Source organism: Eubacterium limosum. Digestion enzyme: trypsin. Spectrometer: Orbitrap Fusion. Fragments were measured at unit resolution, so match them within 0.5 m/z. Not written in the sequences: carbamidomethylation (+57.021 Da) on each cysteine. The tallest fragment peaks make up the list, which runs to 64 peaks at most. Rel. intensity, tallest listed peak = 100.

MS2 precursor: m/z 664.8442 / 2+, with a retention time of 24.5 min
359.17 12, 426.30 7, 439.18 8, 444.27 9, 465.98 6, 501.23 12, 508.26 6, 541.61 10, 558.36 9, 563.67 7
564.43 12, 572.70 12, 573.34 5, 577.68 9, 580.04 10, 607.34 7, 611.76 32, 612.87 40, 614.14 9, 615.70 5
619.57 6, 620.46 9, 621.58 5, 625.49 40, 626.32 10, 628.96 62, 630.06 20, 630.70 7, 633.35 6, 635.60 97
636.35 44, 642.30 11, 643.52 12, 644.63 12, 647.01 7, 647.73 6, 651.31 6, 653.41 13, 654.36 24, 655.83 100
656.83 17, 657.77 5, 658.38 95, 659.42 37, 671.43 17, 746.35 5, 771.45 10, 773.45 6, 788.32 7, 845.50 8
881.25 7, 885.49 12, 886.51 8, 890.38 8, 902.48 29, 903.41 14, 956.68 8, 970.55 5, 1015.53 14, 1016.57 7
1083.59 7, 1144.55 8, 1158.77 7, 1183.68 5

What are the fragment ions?
y6 at 658.38 | y7 +I at 771.45 | y8 +N at 885.49 | y11 +DSA at 1158.77 | y11 2+ at 580.04 | b5 at 444.27 | b6 +N at 558.36 | b7 +I at 671.43 | b11 at 1083.59 | y12-H2O 2+ at 620.46 | b5-H2O at 426.30 | b7-H2O at 653.41 | b7-NH3 at 654.36 | prec-H2O 2+ at 655.83 | y6 isotope at 659.42 | y8 isotope at 886.51

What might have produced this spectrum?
{"AVDSANIPESVAR": 0.99}

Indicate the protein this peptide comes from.
GTP pyrophosphokinase (B2M23_10595, A0AAC9QUN6), residues 201 to 213 (not unique: other genes encoding it, 1).

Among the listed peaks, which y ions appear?
y6, y7, y8 and y11.

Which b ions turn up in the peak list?
b5, b6, b7 and b11.

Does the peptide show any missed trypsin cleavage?
No missed cleavages.